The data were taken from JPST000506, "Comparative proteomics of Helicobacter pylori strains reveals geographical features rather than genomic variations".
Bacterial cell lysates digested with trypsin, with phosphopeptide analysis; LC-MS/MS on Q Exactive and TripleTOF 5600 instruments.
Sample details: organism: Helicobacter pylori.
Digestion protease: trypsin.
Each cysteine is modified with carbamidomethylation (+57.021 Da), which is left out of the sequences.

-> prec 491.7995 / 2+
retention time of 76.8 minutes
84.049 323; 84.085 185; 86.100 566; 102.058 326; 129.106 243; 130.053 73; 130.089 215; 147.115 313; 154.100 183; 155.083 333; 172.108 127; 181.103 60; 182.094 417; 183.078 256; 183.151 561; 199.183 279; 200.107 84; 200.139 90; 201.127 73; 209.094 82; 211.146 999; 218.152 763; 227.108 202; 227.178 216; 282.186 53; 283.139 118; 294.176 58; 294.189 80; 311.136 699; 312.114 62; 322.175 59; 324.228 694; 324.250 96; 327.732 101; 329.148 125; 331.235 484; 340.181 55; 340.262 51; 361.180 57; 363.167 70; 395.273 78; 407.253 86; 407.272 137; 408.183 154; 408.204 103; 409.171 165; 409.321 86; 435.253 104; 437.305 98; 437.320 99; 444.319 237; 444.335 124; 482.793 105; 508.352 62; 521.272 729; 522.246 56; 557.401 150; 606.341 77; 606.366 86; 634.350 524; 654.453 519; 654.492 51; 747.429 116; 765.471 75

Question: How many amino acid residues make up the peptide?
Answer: The peptide has 9 residues.

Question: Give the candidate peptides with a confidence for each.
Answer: QAEPLIIAK [near certain]

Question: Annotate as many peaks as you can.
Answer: internal PL (211.146) | y2 (218.152) | b5-H2O (521.272) | b3-H2O (311.136) | internal PLI (324.228) | internal PL-CO (183.151) | b6-H2O (634.350) | y6 (654.453) | y3 (331.235) | b2-H2O (182.094) | y1 (147.115) | internal LI-CO (199.183) | b2-NH3 (183.078) | y4 (444.319) | internal LI (227.178) | b4-NH3 (409.171) | b4-H2O (408.183) | y5 (557.401) | a2 (172.108) | b3 (329.148) | b7-H2O (747.429) | precursor-H2O²⁺ (482.793) | y6²⁺ (327.732) | y2-H2O (200.139) | y2-NH3 (201.127) | internal PLIIA (508.352) | b3-NH3 (312.114) | b5-NH3 (522.246) | internal LII (340.262)